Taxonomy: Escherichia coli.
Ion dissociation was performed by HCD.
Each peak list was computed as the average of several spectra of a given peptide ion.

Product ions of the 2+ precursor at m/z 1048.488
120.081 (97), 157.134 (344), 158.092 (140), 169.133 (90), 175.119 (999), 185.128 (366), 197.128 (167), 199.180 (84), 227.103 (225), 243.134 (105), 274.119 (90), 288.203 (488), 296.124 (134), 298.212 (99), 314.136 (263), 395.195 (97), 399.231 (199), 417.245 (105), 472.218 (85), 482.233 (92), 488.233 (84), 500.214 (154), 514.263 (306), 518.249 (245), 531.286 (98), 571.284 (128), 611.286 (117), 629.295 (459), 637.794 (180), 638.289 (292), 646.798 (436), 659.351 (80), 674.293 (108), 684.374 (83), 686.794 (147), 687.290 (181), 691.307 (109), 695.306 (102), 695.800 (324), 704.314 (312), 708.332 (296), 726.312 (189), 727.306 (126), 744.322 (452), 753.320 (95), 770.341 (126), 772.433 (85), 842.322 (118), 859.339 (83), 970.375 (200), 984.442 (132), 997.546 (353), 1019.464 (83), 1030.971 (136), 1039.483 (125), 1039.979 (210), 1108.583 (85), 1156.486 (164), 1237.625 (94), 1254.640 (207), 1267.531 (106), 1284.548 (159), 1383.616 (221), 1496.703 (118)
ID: ALLEFDDQEPQLQNEIR and a potassium ion in place of a proton (+37.956 Da), position not fixed by the fragments
Est. probability: 99%
From protein: Phosphoenolpyruvate synthase (ppsA, P23538)
Residues: 526-542
Fragment matches: 120.08 = F immonium; 157.13 = a2; 158.09 = y1-NH3; 175.12 = y1; 185.13 = b2; 227.10 = int EP; 243.13 = int EI; 288.20 = y2; 298.21 = b3; 399.23 = y3-H2O; 417.25 = y3; 514.26 = y4-NH3; 531.29 = y4; 659.35 = y5; 727.31 = b6; 772.43 = y6; 842.32 = b7; 997.55 = y8; 1039.48 = p-H2O^2; 1039.98 = p-NH3^2; 1108.58 = y9-H2O; 1237.63 = y10-NH3; 1254.64 = y10